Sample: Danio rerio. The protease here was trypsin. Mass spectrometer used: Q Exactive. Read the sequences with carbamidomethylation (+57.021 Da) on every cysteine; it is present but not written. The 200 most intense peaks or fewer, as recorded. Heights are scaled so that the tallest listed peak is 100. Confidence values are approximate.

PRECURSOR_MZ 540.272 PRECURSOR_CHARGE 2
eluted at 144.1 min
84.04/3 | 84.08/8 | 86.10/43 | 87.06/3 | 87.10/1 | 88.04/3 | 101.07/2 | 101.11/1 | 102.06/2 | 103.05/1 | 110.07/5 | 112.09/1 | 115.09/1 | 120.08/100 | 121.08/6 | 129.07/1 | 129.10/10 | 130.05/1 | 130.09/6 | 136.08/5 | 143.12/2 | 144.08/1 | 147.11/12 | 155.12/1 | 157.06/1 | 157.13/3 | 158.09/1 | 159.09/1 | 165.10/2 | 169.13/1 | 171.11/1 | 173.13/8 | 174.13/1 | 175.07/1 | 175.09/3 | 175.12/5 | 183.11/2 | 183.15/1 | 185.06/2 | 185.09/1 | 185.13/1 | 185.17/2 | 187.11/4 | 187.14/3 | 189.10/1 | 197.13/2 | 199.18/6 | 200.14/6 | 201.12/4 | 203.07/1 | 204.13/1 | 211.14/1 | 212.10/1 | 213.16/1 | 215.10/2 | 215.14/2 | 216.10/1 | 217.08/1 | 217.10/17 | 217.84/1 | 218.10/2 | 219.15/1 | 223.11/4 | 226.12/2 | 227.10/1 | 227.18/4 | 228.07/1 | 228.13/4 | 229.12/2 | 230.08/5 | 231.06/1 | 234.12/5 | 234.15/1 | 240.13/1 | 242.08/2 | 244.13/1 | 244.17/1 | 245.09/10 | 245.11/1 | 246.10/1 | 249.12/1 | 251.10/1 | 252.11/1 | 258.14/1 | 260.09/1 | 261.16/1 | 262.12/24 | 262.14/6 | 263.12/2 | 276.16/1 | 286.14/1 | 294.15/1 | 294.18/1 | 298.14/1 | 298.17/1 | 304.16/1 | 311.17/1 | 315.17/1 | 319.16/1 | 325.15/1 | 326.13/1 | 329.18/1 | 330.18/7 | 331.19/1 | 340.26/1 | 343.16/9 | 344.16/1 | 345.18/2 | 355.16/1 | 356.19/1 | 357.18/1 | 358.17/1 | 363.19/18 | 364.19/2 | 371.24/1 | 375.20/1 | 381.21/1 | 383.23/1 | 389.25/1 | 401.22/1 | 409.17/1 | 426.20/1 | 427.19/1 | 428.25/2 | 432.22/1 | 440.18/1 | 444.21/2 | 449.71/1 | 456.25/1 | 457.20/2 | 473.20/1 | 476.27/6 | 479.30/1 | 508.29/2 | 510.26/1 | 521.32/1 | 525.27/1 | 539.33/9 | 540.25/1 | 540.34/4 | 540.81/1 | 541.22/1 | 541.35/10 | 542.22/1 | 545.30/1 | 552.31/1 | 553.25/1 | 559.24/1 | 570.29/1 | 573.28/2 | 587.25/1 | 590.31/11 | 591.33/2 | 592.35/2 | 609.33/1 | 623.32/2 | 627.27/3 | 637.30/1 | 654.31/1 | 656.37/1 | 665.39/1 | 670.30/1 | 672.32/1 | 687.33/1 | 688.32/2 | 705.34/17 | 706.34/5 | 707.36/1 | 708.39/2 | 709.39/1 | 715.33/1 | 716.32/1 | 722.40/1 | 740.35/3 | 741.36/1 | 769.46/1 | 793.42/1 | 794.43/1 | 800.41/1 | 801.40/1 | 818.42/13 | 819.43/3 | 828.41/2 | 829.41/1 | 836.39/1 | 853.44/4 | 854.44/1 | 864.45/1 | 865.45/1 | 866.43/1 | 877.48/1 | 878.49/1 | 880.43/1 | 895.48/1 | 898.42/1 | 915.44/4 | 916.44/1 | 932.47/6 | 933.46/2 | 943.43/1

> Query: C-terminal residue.
K, that is, lysine.

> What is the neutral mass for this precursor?
In daltons, 1078.529, from (m/z − 1.00728) × 2.

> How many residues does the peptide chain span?
A total of 9 residues.

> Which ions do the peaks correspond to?
y1 +K (147.11), y2 +D (262.14), y3 +T (363.19), y4 +I (476.27), y5 +N (590.31), y6 +D (705.34), y7 +I (818.42), y8 +N (932.47), b2 +FN (262.12), b3 +I (375.20), y1-H2O (129.10), y1-NH3 (130.09), y2-H2O (244.13), y2-NH3 (245.11), y3-H2O (345.18), y5-NH3 (573.28), y6-H2O (687.33), y6-NH3 (688.32), y7-H2O (800.41), y7-NH3 (801.40), y8-NH3 (915.44), b2-NH3 (245.09), b3-NH3 (358.17), b4-NH3 (473.20), b5-NH3 (587.25), a2 (234.12), int(IT-CO) (187.14), int(IT-H2O) (197.13), int(NI-CO) (200.14), int(ID-CO) (201.12), int(IT) (215.14), int(NI) (228.13), int(ID) (229.12), int(DN) (230.08), int(NIT) (329.18), int(NID) (343.16), int(DNIT) (444.21), int(IDNI) (456.25), int(NIDN) (457.20), imm. K-NH3 (84.08), imm. L/I (86.10), imm. N (87.06), imm. D (88.04), imm. K (101.11), imm. F (120.08), imm. L/I isotope (87.10), imm. F isotope (121.08), b2-NH3 isotope (246.10), b2 isotope (263.12), int(NID) isotope (344.16), y3 isotope (364.19), y6 isotope (706.34), y7 isotope (819.43), y8-NH3 isotope (916.44)

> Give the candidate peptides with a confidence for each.
1) FNIDNITDK: 0.99

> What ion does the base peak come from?
Ion imm. F is the peak at m/z 120.08: the immonium ion of phenylalanine.

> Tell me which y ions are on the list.
y1, y2, y3, y4, y5, y6, y7 and y8.

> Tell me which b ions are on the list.
b2 and b3.